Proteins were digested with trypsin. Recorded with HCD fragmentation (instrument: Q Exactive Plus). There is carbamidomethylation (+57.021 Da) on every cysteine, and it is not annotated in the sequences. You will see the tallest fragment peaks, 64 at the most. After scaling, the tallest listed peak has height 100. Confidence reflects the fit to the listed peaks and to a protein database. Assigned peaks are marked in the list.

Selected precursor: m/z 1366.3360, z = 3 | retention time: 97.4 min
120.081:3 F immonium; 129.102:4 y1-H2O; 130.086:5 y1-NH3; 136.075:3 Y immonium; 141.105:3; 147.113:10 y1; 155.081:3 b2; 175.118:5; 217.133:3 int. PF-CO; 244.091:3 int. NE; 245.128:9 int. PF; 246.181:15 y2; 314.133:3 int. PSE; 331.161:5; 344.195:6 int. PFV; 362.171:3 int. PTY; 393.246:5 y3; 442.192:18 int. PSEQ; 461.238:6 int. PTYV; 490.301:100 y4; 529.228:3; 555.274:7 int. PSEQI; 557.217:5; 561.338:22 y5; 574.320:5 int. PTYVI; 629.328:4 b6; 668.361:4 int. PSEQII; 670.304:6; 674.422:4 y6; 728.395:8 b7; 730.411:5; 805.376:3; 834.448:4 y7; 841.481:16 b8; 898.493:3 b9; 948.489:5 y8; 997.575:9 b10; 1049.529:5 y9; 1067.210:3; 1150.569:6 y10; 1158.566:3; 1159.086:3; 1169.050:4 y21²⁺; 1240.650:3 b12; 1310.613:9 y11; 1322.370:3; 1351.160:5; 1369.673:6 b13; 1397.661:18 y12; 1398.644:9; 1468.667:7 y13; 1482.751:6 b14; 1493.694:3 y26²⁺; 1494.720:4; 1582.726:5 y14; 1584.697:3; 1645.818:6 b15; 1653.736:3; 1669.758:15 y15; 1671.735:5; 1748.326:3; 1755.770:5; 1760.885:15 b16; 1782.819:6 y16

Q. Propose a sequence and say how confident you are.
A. GPIPTYVIGVNEELYDPSEQIISNASCTTNCLAPFVK
Confidence in the match: 99%

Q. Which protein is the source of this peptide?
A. Glyceraldehyde-3-phosphate dehydrogenase (AXG93_4577s1050, A0A176W4W7), residues 194 to 230.

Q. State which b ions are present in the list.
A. b2, b6, b7, b8, b9, b10, b12, b13, b14, b15 and b16.

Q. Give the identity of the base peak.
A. The peak at m/z 490.301 is assigned to y4, which represents the last 4 residues (PFVK), charge 1+.

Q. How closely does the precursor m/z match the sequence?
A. That is an error of +1.3 ppm, since the calculated m/z is 1366.3343.